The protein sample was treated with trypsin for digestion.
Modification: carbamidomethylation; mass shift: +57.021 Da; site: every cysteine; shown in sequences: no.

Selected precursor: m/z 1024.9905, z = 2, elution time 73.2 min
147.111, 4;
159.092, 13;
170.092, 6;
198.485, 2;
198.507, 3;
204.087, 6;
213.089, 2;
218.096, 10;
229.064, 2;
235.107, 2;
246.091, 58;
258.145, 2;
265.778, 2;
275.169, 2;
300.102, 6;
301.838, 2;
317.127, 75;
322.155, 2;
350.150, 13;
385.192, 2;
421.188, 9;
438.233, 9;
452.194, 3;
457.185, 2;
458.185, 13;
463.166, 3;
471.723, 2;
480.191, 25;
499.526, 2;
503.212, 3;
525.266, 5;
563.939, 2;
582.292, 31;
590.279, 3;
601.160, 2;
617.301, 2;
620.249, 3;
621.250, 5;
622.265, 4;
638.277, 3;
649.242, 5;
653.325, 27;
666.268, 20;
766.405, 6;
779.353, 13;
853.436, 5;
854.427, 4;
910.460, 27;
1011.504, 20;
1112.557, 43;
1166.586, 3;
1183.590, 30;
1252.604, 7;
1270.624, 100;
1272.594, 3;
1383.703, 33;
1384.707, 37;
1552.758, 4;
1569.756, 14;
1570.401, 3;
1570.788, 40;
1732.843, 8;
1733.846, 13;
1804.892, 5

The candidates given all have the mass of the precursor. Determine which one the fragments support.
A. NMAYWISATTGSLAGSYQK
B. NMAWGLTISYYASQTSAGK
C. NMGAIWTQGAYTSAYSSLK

Best fit: A
b and y ions matched: 20 for A, 6 for B and 2 for C.

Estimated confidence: secure, 99%
Peak identities:
| m/z | ion |
|---|---|
| 147.111 | y1 |
| 159.092 | imm W |
| 218.096 | a2 |
| 229.064 | b2-NH3 |
| 235.107 | int(AY) |
| 246.091 | b2 |
| 258.145 | y2-NH3 |
| 275.169 | y2 |
| 300.102 | b3-NH3 |
| 317.127 | b3 |
| 322.155 | int(YW-CO) |
| 350.150 | int(YW) |
| 421.188 | int(AYW) |
| 438.233 | y3 |
| 452.194 | a4 |
| 463.166 | b4-NH3 |
| 480.191 | b4 |
| 525.266 | y4 |
| 582.292 | y5 |
| 638.277 | a5 |
| 649.242 | b5-NH3 |
| 653.325 | y6 |
| 666.268 | b5 |
| 766.405 | y7 |
| 779.353 | b6 |
| 853.436 | y8 |
| 910.460 | y9 |
| 1011.504 | y10 |
| 1112.557 | y11 |
| 1183.590 | y12 |
| 1252.604 | y13-H2O |
| 1270.624 | y13 |
| 1383.703 | y14 |
| 1384.707 | y14 isotope |
| 1552.758 | y15-NH3 |
| 1732.843 | y16 |
| 1733.846 | y16 isotope |